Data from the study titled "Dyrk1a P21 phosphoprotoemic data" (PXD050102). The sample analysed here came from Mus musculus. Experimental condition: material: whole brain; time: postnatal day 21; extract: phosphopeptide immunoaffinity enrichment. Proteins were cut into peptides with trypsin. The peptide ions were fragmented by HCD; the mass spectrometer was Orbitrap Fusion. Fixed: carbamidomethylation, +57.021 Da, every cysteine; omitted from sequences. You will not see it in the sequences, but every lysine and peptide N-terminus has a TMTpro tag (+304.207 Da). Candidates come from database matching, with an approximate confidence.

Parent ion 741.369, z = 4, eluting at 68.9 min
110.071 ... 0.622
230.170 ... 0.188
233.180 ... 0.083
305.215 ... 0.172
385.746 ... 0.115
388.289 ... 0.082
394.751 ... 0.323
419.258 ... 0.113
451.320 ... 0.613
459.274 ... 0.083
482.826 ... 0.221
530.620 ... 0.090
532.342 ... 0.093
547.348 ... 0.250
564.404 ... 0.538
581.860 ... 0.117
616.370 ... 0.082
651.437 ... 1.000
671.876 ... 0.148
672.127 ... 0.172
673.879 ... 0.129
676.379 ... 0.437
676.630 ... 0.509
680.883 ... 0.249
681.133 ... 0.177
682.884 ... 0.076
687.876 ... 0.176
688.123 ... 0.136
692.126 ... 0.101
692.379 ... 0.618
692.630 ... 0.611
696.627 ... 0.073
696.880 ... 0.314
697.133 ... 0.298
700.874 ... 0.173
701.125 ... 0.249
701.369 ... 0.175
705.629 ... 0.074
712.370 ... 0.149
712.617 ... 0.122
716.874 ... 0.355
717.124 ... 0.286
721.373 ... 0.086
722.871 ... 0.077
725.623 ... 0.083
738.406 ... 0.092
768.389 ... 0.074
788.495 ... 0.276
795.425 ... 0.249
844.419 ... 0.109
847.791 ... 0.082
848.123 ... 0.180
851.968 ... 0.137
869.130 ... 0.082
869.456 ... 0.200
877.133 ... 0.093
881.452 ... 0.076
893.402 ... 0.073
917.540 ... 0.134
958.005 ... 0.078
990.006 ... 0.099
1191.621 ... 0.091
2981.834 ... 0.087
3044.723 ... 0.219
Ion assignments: H immonium = 110.071, tag ion = 305.215, y4-H2O^2 = 385.746, y4^2 = 394.751, b1 = 419.258, y1 = 451.320, y5^2 = 459.274, b3^2 = 482.826, b2 = 532.342, b4^2 = 547.348, y2 = 564.404, b5-H3PO4^2 = 581.860, y3 = 651.437, precursor-H3PO4^4 = 716.874, precursor-H3PO4^4+i = 717.124, b7-H3PO4^2 = 722.871, y10^2 = 768.389, y4 = 788.495, b9-H3PO4^2 = 844.419, b9^2 = 893.402, y5 = 917.540
Match: NLKES(+79.97)S(+79.97)DENLM(+15.99)EHSLK 99%
Modifications: phosphorylation on S5, phosphorylation on S6 and oxidation on M11
Molecular formula: C101[13C]21H205N25[15N]6O46P2S
Theoretical neutral mass: 2961.4378 Da
Explained intensity: 43%
Backbone bonds with an ion: 11 of 15
Source protein: Bone morphogenetic protein receptor type-2 (Bmpr2, O35607)
Location: 676-691
Protein's organism: Mus musculus
Measured neutral mass: 2961.447 Da